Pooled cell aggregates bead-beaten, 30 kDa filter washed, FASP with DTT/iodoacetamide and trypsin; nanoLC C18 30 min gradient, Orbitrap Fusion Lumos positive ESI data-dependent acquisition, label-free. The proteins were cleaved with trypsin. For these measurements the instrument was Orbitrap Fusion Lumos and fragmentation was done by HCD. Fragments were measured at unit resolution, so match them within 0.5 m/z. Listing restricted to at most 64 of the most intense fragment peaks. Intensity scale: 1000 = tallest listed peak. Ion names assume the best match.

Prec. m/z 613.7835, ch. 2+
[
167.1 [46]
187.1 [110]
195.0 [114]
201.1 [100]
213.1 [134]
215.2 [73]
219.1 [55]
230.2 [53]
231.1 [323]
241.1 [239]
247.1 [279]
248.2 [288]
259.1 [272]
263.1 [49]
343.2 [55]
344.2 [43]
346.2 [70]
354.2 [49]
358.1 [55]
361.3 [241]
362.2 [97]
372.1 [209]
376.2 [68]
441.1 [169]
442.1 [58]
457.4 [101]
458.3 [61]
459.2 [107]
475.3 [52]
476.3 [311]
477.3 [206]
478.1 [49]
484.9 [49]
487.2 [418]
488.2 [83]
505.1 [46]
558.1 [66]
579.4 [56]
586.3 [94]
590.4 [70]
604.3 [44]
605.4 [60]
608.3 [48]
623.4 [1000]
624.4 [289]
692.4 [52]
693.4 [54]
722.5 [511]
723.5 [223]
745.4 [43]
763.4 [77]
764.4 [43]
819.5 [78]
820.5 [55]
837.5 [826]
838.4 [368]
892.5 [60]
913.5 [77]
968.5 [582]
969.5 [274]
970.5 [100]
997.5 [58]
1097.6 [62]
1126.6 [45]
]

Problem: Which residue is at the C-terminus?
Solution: That is lysine (K).

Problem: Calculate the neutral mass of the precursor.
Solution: Taking the proton mass 1.00728 off the m/z and then multiplying by 2 gives 1225.552 Da.

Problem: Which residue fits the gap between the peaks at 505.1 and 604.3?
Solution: Peak-to-peak difference 99.2; matches valine (V), residue mass 99.1.

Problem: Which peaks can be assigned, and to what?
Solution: 248.2 y2 | 361.3 y3 | 476.3 y4 | 623.4 y5 | 722.5 y6 | 837.5 y7 | 968.5 y8 | 484.9 y8²⁺ | 1097.6 y9 | 259.1 b2 | 505.1 b4 | 604.3 b5 | 230.2 y2-H2O | 343.2 y3-H2O | 459.2 y4-NH3 | 819.5 y7-H2O | 241.1 b2-H2O | 372.1 b3-H2O | 487.2 b4-H2O | 586.3 b5-H2O | 231.1 a2 | 488.2 b4-H2O M+1 | 624.4 y5 M+1 | 723.5 y6 M+1 | 838.4 y7 M+1 | 969.5 y8 M+1

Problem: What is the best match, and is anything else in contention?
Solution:
1. EEMDVFDLTK - 99%

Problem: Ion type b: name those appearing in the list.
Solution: b2, b4 and b5.

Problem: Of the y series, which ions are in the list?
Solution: y2, y3, y4, y5, y6, y7, y8 and y9.